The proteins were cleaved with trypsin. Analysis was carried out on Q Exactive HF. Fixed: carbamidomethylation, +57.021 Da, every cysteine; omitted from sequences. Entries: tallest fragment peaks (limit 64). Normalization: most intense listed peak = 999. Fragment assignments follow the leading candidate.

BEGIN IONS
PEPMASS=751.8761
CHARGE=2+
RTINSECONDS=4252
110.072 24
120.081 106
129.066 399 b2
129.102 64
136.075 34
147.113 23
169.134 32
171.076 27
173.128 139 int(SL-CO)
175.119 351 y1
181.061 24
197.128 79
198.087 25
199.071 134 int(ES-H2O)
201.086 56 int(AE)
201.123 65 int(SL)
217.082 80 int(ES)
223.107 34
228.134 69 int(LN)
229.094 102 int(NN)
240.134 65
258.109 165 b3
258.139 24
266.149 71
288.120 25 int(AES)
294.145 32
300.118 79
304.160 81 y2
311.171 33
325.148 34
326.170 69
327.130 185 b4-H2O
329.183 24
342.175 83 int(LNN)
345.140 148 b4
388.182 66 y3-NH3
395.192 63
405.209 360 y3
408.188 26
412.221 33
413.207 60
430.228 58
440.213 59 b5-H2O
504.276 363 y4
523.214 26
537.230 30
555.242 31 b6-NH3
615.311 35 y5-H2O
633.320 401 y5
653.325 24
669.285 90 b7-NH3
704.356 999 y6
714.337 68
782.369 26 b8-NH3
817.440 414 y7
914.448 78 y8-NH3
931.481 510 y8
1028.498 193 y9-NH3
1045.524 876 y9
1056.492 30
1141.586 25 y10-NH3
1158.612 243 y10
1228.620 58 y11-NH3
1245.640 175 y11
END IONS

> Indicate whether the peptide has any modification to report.
No reportable modification.

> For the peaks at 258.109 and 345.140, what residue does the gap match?
The peaks are 87.031 apart, matching serine (S) with residue mass 87.032.

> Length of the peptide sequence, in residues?
14 amino acid residues.

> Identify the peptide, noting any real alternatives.
GAESLNNLAEVTER
Probability correct: 0.99

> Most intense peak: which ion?
The ion y6 accounts for m/z 704.356: the last 6 residues (AEVTER), charge 1+.

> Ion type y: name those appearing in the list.
y1, y2, y3, y4, y5, y6, y7, y8, y9, y10 and y11.

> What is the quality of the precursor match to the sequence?
With a calculated m/z of 751.8759, the error comes to +0.3 ppm.

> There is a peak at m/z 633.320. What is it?
At m/z 633.320 the ion is y5, which denotes the last 5 residues (EVTER), charge 1+.